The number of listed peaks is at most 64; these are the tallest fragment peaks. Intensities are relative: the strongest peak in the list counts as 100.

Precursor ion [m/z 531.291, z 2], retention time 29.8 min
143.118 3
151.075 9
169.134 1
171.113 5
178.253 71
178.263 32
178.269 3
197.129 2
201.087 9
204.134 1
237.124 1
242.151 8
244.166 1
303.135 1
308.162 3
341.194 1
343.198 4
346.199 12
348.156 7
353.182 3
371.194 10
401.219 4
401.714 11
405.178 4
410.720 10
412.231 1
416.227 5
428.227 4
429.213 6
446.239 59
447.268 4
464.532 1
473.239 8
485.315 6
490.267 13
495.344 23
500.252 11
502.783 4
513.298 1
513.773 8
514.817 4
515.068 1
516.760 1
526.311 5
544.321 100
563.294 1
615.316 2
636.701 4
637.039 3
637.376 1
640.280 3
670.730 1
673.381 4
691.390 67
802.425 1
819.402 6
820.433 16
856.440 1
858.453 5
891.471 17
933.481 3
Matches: {"GIAEFPSRGK": "99%"}
Molecular formula: C47H76N14O14
Intensity explained: 61%
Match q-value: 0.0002
Protein: Fibrinogen alpha chain (FGA, P02671)
Observed mass: 1060.567 Da
Residues whose order the peaks leave open: S7-R8, G9-K10
Peak identities:
* 143.118 = a2
* 171.113 = b2
* 201.087 = int(AE)
* 204.134 = y2
* 242.151 = b3
* 341.194 = int(PSR)
* 343.198 = a4
* 346.199 = y6++
* 348.156 = int(AEF)
* 353.182 = b4-H2O
* 371.194 = b4
* 401.714 = y7-H2O++
* 410.720 = y7++
* 446.239 = y8++
* 447.268 = y4
* 500.252 = b5-H2O
* 502.783 = y9++
* 526.311 = y5-H2O
* 544.321 = y5
* 615.316 = b6
* 673.381 = y6-H2O
* 691.390 = y6
* 802.425 = y7-H2O
* 820.433 = y7
* 858.453 = b8
* 891.471 = y8

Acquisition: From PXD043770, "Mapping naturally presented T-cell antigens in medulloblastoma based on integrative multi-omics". Sampled organism(s): Homo sapiens. Experimental condition: material: brain tumor tissue; clinical group: medulloblastoma; extract: HLA class I immunoprecipitation (W6/32). The peptides under study were measured in the absence of a protease digestion step. Acquisition: CID on Orbitrap Fusion Lumos.